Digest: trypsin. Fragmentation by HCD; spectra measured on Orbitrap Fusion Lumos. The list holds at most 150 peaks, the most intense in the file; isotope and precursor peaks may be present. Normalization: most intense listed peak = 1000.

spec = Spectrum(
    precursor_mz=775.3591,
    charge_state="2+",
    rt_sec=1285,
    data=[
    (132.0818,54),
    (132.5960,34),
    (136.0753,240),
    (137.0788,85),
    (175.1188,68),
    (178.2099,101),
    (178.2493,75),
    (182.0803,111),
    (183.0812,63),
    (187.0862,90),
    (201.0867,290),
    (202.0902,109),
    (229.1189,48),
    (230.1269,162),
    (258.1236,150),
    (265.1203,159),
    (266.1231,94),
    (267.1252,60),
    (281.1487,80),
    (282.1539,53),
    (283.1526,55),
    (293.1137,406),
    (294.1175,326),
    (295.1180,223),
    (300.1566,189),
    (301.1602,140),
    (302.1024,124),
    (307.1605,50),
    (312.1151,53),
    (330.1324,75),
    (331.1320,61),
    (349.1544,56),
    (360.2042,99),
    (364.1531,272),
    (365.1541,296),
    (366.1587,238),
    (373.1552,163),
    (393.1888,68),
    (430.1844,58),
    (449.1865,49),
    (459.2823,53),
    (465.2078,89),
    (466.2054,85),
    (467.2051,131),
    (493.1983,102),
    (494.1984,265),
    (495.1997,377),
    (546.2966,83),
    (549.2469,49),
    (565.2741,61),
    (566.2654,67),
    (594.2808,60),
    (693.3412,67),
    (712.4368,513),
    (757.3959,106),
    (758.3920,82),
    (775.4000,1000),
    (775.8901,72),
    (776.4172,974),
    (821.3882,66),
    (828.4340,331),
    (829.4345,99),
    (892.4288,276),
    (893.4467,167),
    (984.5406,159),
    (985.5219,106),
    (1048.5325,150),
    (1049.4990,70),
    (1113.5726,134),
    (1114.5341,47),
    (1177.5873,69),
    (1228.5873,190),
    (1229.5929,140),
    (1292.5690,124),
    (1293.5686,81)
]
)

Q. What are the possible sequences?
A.
- AWDEGVAQM[Oxidation]SVGQR, probability 0.99

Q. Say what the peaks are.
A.
y(8)-64	828.4340
y(8)	892.4288
y(12)-64	1228.5873
b(3)	373.1552
a(2)	230.1269
b(2)	258.1236
y(10)	1048.5325
y(12)-64 M+1	1229.5929
y(12)	1292.5690
y(7)-64	757.3959
y(3)	360.2042
y(8)-64 M+1	829.4345
y(5)	546.2966
y(12) M+1	1293.5686
y(1)	175.1188
y(6)	693.3412
y(7)	821.3882

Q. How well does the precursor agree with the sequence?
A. A theoretical m/z of 775.3568 puts the error at +2.9 ppm.

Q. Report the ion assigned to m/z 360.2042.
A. m/z 360.2042: y(3), the last 3 residues (GQR), charge 1+.

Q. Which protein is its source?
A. Uncharacterized protein (I4F81_009915, A0ACC3CC75, Pyropia yezoensis), residues 58 to 71.